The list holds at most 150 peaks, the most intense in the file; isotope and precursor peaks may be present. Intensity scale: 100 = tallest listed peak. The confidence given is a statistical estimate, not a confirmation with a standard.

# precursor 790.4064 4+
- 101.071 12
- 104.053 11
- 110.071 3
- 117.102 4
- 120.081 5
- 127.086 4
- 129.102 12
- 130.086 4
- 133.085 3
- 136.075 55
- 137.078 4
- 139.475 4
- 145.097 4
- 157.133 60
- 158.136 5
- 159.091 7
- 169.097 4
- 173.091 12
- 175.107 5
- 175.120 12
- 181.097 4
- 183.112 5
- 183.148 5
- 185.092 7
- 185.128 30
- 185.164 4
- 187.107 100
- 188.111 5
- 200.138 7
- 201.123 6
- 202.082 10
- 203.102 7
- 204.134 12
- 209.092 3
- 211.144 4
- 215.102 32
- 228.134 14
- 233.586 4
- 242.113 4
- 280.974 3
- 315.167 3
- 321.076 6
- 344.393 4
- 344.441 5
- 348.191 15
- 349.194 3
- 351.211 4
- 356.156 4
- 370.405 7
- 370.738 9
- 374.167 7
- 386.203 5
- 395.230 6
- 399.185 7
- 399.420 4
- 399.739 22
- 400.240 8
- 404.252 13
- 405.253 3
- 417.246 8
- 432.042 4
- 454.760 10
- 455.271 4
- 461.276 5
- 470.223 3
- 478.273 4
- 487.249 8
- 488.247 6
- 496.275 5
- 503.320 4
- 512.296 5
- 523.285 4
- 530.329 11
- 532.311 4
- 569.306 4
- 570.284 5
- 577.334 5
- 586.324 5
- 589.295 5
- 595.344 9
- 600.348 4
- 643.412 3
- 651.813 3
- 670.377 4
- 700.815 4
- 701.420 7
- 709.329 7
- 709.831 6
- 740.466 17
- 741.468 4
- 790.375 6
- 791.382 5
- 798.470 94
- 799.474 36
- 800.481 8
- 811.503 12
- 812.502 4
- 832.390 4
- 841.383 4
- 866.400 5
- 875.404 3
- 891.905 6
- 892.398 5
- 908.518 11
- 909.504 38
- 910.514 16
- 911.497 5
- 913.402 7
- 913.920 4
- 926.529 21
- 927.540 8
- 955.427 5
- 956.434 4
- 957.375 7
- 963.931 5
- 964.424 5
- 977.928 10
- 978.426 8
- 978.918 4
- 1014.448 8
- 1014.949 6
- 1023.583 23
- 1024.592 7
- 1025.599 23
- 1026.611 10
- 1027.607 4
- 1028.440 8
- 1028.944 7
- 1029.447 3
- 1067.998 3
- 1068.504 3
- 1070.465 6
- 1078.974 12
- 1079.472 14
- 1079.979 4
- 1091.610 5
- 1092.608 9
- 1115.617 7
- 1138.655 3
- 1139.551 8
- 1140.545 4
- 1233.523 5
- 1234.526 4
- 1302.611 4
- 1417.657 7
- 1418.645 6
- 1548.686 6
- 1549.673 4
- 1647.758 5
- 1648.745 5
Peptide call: AIYIANHQNNYDMVTASNIVQPPTVTVGK (0.99)
Molecular formula: C139H220N38O44S
Precursor error: +3.1 ppm
Explained intensity: 61%
Backbone bonds with an ion: 17 of 28
Protein match: 1-acyl-sn-glycerol-3-phosphate acyltransferase (plsC, P26647)
Location: 67-95
Termini: one end was not made by the enzyme
Stretches of unproven order: A1-I2, N6-N10, T15-A16, S17-I19, P23-T24, T26-V27, G28-K29
Annotated peaks:
ion	m/z
y2 +GK	204.134
y4 +TV	404.252
y5 +V	503.320
y7 +PT	701.420
y7++	351.211
y8 +P	798.470
y8++	399.739
y9 +Q	926.529
y10 +V	1025.599
y13++ +SNI	670.377
b2 +AI	185.128
b3 +Y	348.191
b4 +I	461.276
b5 +A	532.311
b10	1139.551
b10++	570.284
b11 +Y	1302.611
b11++	651.813
b12 +D	1417.657
b12++	709.329
b13 +M	1548.686
b14 +V	1647.758
y1-H2O	129.102
y1-NH3	130.086
y2-NH3	187.107
y9-H2O	908.518
y9-NH3	909.504
y9-H2O++	454.760
b12-NH3++	700.815
b15-NH3++	866.400
a2	157.133
internal TA-CO	145.097
internal TA	173.091
internal VT-H2O	183.112
internal NI-CO	200.138
internal VT	201.123
internal SN	202.082
internal NI	228.134
internal SNI	315.167
internal TASN	374.167
internal ASNI	386.203
internal PPTV	395.230
internal PPTVT	496.275
internal PPTVTV	595.344
Q immonium	101.071
M immonium	104.053
H immonium	110.071
Y immonium	136.075
Y immonium 13C	137.078
a2 13C	158.136
y2-NH3 13C	188.111
b3 13C	349.194
y8++ 13C	400.240
y4 13C	405.253
b12++ 13C	709.831
y8 13C	799.474
y8 13C2	800.481
y9-NH3 13C	910.514
y9 13C	927.540
y10 13C	1026.611
y10 13C2	1027.607
b10 13C	1140.545

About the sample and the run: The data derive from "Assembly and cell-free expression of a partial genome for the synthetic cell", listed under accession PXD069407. Peptides were generated by digestion with trypsin. Instrument = Q Exactive.